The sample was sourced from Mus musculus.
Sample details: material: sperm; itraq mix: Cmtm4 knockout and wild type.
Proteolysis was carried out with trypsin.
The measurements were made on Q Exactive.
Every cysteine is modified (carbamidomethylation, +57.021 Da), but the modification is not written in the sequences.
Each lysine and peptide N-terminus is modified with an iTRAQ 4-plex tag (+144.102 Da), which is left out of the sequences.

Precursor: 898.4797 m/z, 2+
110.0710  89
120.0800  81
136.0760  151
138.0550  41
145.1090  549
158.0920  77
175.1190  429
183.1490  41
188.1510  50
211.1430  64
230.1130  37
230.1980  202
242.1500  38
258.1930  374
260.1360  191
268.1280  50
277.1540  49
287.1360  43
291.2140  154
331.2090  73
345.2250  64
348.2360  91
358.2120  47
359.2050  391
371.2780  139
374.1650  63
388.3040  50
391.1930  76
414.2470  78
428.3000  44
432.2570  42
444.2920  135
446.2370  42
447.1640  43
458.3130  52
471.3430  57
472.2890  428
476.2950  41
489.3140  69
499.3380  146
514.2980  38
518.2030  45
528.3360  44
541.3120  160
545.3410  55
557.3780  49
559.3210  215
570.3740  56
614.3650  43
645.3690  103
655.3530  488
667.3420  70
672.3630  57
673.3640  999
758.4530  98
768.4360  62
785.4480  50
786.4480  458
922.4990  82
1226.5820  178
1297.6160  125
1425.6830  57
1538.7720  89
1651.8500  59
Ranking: {"IIQAGCSAAIYLSER": "99%"}
Mass error: +1.6 ppm
Share of listed intensity explained: 35%
Backbone bonds with an ion: 8 of 14
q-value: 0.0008
Source protein: NADPH-dependent 3-demethoxyubiquinone 3-hydroxylase, mitochondrial (Coq7, P97478)
Position in protein: 202-216
Taxon: Mus musculus
Measured neutral mass: 1794.945 Da
Peaks accounted for: 136.0760 Imm-Y; 145.1090 tag ion; 158.0920 y1-NH3; 175.1190 y1; 230.1130 int(SAA); 230.1980 a1; 258.1930 b1; 287.1360 y2-NH3; 371.2780 b2; 374.1650 y3-NH3; 391.1930 y3; 471.3430 a3; 499.3380 b3; 570.3740 b4; 667.3420 y5; 922.4990 y8; 1226.5820 y11; 1297.6160 y12; 1425.6830 y13; 1538.7720 y14